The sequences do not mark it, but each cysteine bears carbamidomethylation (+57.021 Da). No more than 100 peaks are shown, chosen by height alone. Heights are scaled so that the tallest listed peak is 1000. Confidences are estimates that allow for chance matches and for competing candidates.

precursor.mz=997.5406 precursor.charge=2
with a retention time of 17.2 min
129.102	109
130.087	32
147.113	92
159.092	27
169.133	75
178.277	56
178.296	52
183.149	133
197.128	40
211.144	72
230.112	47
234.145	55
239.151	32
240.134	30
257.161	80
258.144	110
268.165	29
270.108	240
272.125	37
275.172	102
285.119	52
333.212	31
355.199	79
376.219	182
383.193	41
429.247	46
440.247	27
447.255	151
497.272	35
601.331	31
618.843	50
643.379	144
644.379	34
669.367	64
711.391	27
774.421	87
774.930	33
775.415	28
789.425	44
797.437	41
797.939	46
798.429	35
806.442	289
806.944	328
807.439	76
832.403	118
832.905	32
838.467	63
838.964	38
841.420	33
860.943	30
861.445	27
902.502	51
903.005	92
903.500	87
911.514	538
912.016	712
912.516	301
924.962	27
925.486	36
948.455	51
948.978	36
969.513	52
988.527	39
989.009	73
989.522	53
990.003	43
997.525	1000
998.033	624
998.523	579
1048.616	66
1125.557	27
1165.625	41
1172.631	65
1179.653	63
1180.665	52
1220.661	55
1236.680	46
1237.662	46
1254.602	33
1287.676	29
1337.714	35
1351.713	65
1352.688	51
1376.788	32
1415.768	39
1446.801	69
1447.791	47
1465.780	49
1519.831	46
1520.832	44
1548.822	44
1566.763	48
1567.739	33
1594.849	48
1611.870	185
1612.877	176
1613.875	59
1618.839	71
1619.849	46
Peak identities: 147.11 y1 +K; 275.17 y2 +Q; 376.22 y3 +T; 447.26 y4 +A; 643.38 y6 +PV; 774.42 y7 +M; 1172.63 y10 +RIE; 1287.68 y11 +D; 1415.77 y12 +K; 1611.87 y14 +PV; 806.44 y14^2; 911.51 y16^2 +PL; 270.11 b3 +GDP; 383.19 b4 +L; 1220.66 b11; 1351.71 b12 +M; 1618.84 b15 +PVA; 129.10 y1-H2O; 130.09 y1-NH3; 257.16 y2-H2O; 258.14 y2-NH3; 429.25 y4-H2O; 1594.85 y14-NH3; 797.44 y14-H2O^2; 797.94 y14-NH3^2; 902.50 y16-H2O^2; 903.01 y16-NH3^2; 355.20 a4; 988.53 precursor-H2O^2; 989.01 precursor-NH3^2; 169.13 internal PV-CO; 183.15 internal PL-CO; 197.13 internal PV; 211.14 internal PL; 230.11 internal TQ; 268.17 internal PVA; 440.25 internal PVKD; 497.27 internal PVATQ; 644.38 y6+i; 806.94 y14^2+i; 807.44 y14^2+2i; 903.50 y16-NH3^2+i; 912.02 y16^2+i; 912.52 y16^2+2i; 1612.88 y14+i; 1613.88 y14+2i; 1619.85 b15+i
Best match: GDPLPVKDRIEMPVATQK
Conf.: 0.99
Next best: none found
Modifications: none
Chemical formula: C87H148N24O27S
Backbone bonds with an ion: 12 of 17
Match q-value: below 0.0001
Organism: Mus musculus
Precursor neutral mass: 1993.067 Da
Stretches of unproven order: G1-D2, P5-V6, R9-E11, P13-V14

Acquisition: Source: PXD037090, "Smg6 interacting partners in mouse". Species of origin: Mus musculus. The sample: material: chromatoid body from testis; genotype: Smg6 germ-cell conditional knockout (Ngn3-Cre); extract: DDX4 immunoprecipitation (chromatoid body isolation). Digestion of the proteins employed trypsin. These are HCD spectra acquired on LTQ Orbitrap Elite.